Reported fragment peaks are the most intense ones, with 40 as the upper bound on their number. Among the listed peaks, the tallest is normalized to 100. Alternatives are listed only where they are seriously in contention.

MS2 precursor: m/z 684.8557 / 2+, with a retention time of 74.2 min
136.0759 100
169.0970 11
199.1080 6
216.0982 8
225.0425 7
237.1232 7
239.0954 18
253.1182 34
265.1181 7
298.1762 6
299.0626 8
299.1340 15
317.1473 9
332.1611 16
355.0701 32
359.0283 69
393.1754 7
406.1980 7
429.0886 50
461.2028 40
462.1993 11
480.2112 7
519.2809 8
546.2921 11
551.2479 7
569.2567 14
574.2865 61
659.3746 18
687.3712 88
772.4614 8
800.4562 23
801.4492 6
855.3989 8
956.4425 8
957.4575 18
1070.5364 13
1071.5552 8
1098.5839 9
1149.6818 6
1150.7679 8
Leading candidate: PAYELLITGGTYA - 99%
Modified residues: none
Precursor mass error: -0.3 ppm
Intensity explained: 62%
Cleavages seen: 7 of 12
From protein: Tetraspanin-3 (TSPAN3, O60637)
Position in protein: 241-253
Protein's organism: Homo sapiens
Observed mass: 1367.697 Da
What each peak is: 253.1182: y2 +YA, 569.2567: y6, 169.0970: b2 +PA, 332.1611: b3 +Y, 461.2028: b4 +E, 574.2865: b5 +L, 687.3712: b6 +L, 800.4562: b7 +I, 393.1754: y4-H2O, 551.2479: y6-H2O, 1098.5839: b11-H2O, 546.2921: a5, 659.3746: a6, 772.4614: a7, 216.0982: int. TGG, 237.1232: int. TY-CO, 265.1181: int. TY, 317.1473: int. TGGT, 406.1980: int. YEL, 519.2809: int. YELL, 136.0759: imm. Y

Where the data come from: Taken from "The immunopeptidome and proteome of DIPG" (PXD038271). Origin (species): Homo sapiens. The peptides under study were measured in the absence of a protease digestion step.